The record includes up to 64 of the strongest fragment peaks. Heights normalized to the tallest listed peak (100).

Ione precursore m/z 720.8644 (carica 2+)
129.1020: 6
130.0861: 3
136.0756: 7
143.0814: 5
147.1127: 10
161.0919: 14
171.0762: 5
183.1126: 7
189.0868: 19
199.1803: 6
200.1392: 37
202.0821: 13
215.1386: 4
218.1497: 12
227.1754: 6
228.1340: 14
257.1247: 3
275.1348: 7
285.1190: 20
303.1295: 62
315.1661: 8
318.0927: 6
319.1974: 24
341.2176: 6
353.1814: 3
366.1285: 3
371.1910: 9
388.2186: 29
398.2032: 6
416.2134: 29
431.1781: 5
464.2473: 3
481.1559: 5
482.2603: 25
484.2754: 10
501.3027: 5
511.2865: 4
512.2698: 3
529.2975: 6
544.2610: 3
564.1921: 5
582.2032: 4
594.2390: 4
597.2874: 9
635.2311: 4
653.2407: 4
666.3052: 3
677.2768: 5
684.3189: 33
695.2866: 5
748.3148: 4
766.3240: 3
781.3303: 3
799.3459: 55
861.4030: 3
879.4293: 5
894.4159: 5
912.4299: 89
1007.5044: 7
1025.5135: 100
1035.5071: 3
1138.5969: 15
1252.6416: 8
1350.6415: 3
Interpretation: TSNILLDSDYTAK [firm, 99%]
Mods: none | Chemical formula: C62H101N15O24 | Precursor mass error: -0.1 ppm | Matched intensity: 88% | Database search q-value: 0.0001 | Protein match: non-specific serine/threonine protein kinase (AXG93_1962s1450, A0A176WDH3) | Organism: Marchantia polymorpha | Observed mass: 1439.714 Da
Peak assignments:
y9: 1025.51
y8: 912.43
b3: 303.13
y7: 799.35
y2-H2O: 200.14
y6: 684.32
b4: 416.21
a4: 388.22
y4: 482.26
y3: 319.20
b3-H2O: 285.12
b2: 189.09
y10: 1138.60
int. NI: 228.13
a2: 161.09
int. SN: 202.08
y2: 218.15
y1: 147.11
y5: 597.29
int. SNI: 315.17
y11: 1252.64
Y immonium: 136.08
y9-H2O: 1007.50
a3: 275.13
b5: 529.30
int. IL: 227.18
y1-H2O: 129.10
b4-H2O: 398.20
int. IL-CO: 199.18
int. NIL: 341.22
int. DSD: 318.09
b2-H2O: 171.08
int. LDSD: 431.18
int. DSDY: 481.16
y8-H2O: 894.42
a5: 501.30
b5-H2O: 511.29
b5-NH3: 512.27
y7-H2O: 781.33
y1-NH3: 130.09
y6-H2O: 666.31
int. SDY: 366.13
y4-H2O: 464.25

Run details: Sample origin: Marchantia polymorpha. The proteins were cleaved with trypsin. Instrument: Orbitrap Exploris 480, HCD.